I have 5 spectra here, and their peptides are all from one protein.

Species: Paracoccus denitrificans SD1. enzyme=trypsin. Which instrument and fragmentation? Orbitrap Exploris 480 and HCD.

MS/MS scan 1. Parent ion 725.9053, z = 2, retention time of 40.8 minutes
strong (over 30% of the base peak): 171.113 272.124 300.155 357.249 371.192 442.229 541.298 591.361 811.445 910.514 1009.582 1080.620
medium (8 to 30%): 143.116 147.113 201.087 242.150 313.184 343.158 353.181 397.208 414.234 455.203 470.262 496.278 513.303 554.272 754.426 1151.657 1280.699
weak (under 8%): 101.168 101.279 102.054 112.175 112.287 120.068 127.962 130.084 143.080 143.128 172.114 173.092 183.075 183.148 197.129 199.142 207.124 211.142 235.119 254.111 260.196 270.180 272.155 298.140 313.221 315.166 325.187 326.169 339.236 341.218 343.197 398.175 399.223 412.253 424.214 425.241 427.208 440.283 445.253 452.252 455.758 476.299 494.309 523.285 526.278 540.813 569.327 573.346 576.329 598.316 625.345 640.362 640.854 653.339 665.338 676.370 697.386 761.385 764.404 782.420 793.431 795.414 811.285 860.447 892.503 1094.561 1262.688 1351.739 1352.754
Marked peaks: 147.113 -> y1, 260.196 -> y2, 357.249 -> y3, 494.309 -> y4, 591.361 -> y5, 754.426 -> y6, 811.445 -> y7, 910.514 -> y8, 455.758 -> y8++, 1009.582 -> y9, 1080.620 -> y10, 540.813 -> y10++, 1151.657 -> y11, 576.329 -> y11++, 1280.699 -> y12, 640.854 -> y12++, 1351.739 -> y13, 676.370 -> y13++, 171.113 -> b2, 300.155 -> b3, 371.192 -> b4, 442.229 -> b5, 541.298 -> b6, 640.362 -> b7, 697.386 -> b8, 860.447 -> b9, 1094.561 -> b11, 130.084 -> y1-NH3, 339.236 -> y3-H2O, 476.299 -> y4-H2O, 1262.688 -> y12-H2O, 353.181 -> b4-H2O, 424.214 -> b5-H2O, 523.285 -> b6-H2O, 143.116 -> a2, 343.197 -> a4, 414.234 -> a5, 513.303 -> a6, 143.080 -> int(AA), 173.092 -> int(AE-CO), 183.075 -> int(AE-H2O), 183.148 -> int(PL-CO), 199.142 -> int(VV), 201.087 -> int(AE), 207.124 -> int(PH-CO), 211.142 -> int(PL), 235.119 -> int(PH), 242.150 -> int(AAV), 254.111 -> int(AEA-H2O), 270.180 -> int(AVV), 272.124 -> int(AEA), 341.218 -> int(AAVV), 343.158 -> int(AEAA), 445.253 -> int(PHPL), 455.203 -> int(GYPH), 102.054 -> imm. E, 172.114 -> b2 isotope, 1352.754 -> y13 isotope
Candidate: VAEAAVVGYPHPLK - firm

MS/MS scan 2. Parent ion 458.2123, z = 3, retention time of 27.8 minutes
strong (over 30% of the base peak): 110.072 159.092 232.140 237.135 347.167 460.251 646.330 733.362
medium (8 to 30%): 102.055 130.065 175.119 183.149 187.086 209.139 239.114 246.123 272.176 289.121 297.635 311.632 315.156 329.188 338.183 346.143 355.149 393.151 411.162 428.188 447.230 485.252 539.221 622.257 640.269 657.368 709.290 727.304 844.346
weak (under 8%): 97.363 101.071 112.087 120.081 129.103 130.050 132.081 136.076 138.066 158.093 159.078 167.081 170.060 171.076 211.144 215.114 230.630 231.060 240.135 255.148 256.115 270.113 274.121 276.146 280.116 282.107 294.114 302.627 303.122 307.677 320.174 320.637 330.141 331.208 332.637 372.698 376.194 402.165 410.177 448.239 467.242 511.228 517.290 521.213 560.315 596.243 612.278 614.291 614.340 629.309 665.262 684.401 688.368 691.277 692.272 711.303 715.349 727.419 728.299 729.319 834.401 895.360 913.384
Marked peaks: 175.119 -> y1, 232.140 -> y2, 347.167 -> y3, 460.251 -> y4, 230.630 -> y4++, 646.330 -> y5, 733.362 -> y6, 239.114 -> b2, 411.162 -> b4, 539.221 -> b5, 270.113 -> b5++, 640.269 -> b6, 320.637 -> b6++, 727.304 -> b7, 913.384 -> b8, 158.093 -> y1-NH3, 215.114 -> y2-NH3, 330.141 -> y3-NH3, 629.309 -> y5-NH3, 315.156 -> y5-NH3++, 715.349 -> y6-H2O, 393.151 -> b4-H2O, 521.213 -> b5-H2O, 622.257 -> b6-H2O, 311.632 -> b6-H2O++, 709.290 -> b7-H2O, 355.149 -> b7-H2O++, 511.228 -> a5, 612.278 -> a6, 159.078 -> int(TG), 246.123 -> int(SW-CO), 274.121 -> int(SW), 402.165 -> int(TGDQ), 101.071 -> imm. Q, 110.072 -> imm. H, 112.087 -> imm. R-NH3, 159.092 -> imm. W
Candidate: HTGDQTSWIDGR - firm
Likely also present: GSLPLAGSGR, 2+, precursor 457.76. Ions: 376.194 -> y4, 447.230 -> y5, 560.315 -> y6, 657.368 -> y7

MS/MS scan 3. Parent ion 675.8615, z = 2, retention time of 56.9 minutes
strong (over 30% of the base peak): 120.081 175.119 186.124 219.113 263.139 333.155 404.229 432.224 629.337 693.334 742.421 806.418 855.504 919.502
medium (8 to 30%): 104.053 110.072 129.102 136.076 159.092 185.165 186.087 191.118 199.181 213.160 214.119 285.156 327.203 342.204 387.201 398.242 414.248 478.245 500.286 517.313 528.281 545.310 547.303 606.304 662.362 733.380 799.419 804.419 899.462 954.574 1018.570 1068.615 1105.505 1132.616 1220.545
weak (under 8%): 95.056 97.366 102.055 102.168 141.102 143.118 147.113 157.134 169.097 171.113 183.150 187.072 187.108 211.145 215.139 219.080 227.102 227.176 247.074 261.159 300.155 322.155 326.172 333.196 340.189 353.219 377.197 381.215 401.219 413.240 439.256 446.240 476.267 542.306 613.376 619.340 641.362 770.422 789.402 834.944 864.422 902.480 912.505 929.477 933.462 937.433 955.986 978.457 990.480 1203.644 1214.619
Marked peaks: 175.119 -> y1, 322.155 -> y2, 478.245 -> y4, 606.304 -> y5, 693.334 -> y6, 806.418 -> y7, 919.502 -> y8, 1018.570 -> y9, 1132.616 -> y10, 1203.644 -> y11, 219.113 -> b2, 333.155 -> b3, 432.224 -> b4, 545.310 -> b5, 414.248 -> y4-CH4SO, 542.306 -> y5-CH4SO, 629.337 -> y6-CH4SO, 742.421 -> y7-CH4SO, 855.504 -> y8-CH4SO, 902.480 -> y8-NH3, 954.574 -> y9-CH4SO, 1068.615 -> y10-CH4SO, 528.281 -> b5-NH3, 641.362 -> b6-NH3, 191.118 -> a2, 404.229 -> a4, 517.313 -> a5, 185.165 -> int(VL-CO), 186.087 -> int(AN), 186.124 -> int(NV-CO), 199.181 -> int(LL-CO), 213.160 -> int(VL), 214.119 -> int(NV), 227.176 -> int(LL), 285.156 -> int(ANV), 327.203 -> int(NVL), 398.242 -> int(ANVL), 104.053 -> imm. M, 120.081 -> imm. F
Candidate: FANVLLSQGVM(+15.99)R - firm
Likely also present: MDDGEAWAVAMR, 2+, precursor 676.29. Ions: 247.074 -> b2, 377.197 -> y3, 476.267 -> y4, 547.303 -> y5, 733.380 -> y6, 804.419 -> y7, 933.462 -> y8, 990.480 -> y9, 1105.505 -> y10

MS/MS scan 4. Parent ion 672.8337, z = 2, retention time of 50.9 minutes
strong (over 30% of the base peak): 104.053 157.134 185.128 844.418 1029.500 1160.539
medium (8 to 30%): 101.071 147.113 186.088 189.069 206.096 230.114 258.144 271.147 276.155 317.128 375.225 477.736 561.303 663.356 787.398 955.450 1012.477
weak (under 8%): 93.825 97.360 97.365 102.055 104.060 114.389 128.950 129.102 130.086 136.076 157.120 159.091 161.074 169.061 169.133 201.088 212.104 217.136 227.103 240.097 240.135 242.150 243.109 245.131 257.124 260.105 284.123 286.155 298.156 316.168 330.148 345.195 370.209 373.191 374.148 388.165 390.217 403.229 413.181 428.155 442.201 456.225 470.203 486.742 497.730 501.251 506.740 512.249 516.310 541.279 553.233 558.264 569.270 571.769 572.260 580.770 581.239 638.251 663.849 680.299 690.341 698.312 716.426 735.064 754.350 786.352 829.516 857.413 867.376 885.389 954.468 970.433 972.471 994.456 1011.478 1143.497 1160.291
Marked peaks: 147.113 -> y1, 276.155 -> y2, 375.225 -> y3, 561.303 -> y4, 690.341 -> y5, 787.398 -> y6, 844.418 -> y7, 972.471 -> y8, 486.742 -> y8++, 1029.500 -> y9, 1160.539 -> y10, 580.770 -> y10++, 185.128 -> b2, 316.168 -> b3, 373.191 -> b4, 501.251 -> b5, 558.264 -> b6, 129.102 -> y1-H2O, 130.086 -> y1-NH3, 258.144 -> y2-H2O, 954.468 -> y8-H2O, 955.450 -> y8-NH3, 477.736 -> y8-H2O++, 1011.478 -> y9-H2O, 1012.477 -> y9-NH3, 506.740 -> y9-NH3++, 571.769 -> y10-H2O++, 572.260 -> y10-NH3++, 298.156 -> b3-H2O, 157.134 -> a2, 345.195 -> a4, 161.074 -> int(MG-CO), 189.069 -> int(MG), 217.136 -> int(LM-CO), 227.103 -> int(PE), 243.109 -> int(GQG), 245.131 -> int(LM), 284.123 -> int(GPE), 286.155 -> int(WV), 317.128 -> int(MGQ), 374.148 -> int(MGQG), 413.181 -> int(PEW), 470.203 -> int(GPEW), 512.249 -> int(PEWV), 101.071 -> imm. Q, 102.055 -> imm. E, 104.053 -> imm. M, 159.091 -> imm. W
Candidate: ALMGQGPEWVEK - firm
Likely also present: QGAEELSLIAGQK, 2+, precursor 672.36. Ions: 186.088 -> b2, 257.124 -> b3, 403.229 -> y4, 516.310 -> y5, 716.426 -> y7, 829.516 -> y8

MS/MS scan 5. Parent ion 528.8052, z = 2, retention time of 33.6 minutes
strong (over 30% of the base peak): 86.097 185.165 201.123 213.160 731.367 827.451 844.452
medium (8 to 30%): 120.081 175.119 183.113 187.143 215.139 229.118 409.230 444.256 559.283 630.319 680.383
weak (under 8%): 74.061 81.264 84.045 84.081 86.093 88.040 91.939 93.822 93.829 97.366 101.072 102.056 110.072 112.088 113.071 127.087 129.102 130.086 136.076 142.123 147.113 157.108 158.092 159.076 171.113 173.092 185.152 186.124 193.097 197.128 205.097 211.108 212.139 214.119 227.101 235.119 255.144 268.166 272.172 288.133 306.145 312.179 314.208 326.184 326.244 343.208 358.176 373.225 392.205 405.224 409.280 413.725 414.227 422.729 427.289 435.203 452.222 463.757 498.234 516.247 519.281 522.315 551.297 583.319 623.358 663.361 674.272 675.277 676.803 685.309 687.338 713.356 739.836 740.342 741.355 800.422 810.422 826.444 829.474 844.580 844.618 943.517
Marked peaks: 175.119 -> y1, 272.172 -> y2, 343.208 -> y3, 444.256 -> y4, 559.283 -> y5, 630.319 -> y6, 731.367 -> y7, 844.452 -> y8, 422.729 -> y8++, 943.517 -> y9, 213.160 -> b2, 326.244 -> b3, 427.289 -> b4, 157.108 -> y1-H2O, 158.092 -> y1-NH3, 255.144 -> y2-NH3, 326.184 -> y3-NH3, 713.356 -> y7-H2O, 826.444 -> y8-H2O, 413.725 -> y8-H2O++, 409.280 -> b4-H2O, 185.165 -> a2, 173.092 -> int(TA), 187.143 -> int(IT-CO), 197.128 -> int(IT-H2O), 215.139 -> int(IT), 314.208 -> int(VIT), 74.061 -> imm. T, 86.097 -> imm. L/I, 88.040 -> imm. D, 112.088 -> imm. R-NH3
Candidate: LVITADTAPR - firm

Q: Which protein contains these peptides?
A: Acetyl-coenzyme A synthetase (acsA, A1BAR9).

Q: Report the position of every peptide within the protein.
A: FANVLLSQGVMR (122-133), LVITADTAPR (184-193), HTGDQTSWIDGR (222-233), ALMGQGPEWVEK (363-374), VAEAAVVGYPHPLK (544-557).

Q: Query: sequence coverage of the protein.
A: Covered: 60 of 651 residues = 9%.